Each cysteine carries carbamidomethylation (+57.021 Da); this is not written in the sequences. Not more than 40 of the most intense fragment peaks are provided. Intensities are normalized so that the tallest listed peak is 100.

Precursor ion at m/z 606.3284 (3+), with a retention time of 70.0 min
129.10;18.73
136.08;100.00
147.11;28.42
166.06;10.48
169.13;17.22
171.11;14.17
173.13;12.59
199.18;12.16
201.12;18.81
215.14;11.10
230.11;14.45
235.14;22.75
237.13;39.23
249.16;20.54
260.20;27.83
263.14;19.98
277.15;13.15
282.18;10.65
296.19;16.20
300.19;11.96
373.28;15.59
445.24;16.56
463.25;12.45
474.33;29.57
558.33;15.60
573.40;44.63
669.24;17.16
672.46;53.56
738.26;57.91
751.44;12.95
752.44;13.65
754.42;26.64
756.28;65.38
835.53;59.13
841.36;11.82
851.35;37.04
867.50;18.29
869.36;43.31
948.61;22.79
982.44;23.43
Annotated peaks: 129.10 (y(1)-H2O); 136.08 (imm Y); 147.11 (y(1)); 173.13 (int(SI-CO)); 201.12 (int(SI)); 215.14 (int(TI)); 235.14 (int(YV-CO)); 237.13 (b(2)); 249.16 (int(LY-CO)); 260.20 (y(2)); 263.14 (int(YV)); 277.15 (int(LY)); 282.18 (int(VVT-H2O)); 300.19 (int(VVT)); 373.28 (y(3)); 463.25 (int(YVVT)); 474.33 (y(4)); 573.40 (y(5)); 669.24 (b(6)); 672.46 (y(6)); 738.26 (b(7)-H2O); 756.28 (b(7)); 835.53 (y(7)); 841.36 (a(8)); 851.35 (b(8)-H2O); 869.36 (b(8)); 948.61 (y(8)); 982.44 (b(9))
Proposed sequence: VHSDDDSILYVVTILK
Chance of being right: 99%
PTMs: none | Error: +0.8 ppm | Share of listed intensity explained: 82% | Cleavages seen: 11 of 15 | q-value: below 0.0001 | Stretches of unproven order: V1-H2, S3-D6

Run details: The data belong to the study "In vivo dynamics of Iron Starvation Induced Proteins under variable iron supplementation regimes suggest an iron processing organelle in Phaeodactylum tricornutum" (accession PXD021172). Taxon: Phaeodactylum tricornutum. Experimental condition: material: cells. Peptides were produced with trypsin as the protease. Instrument of acquisition: Q Exactive Plus.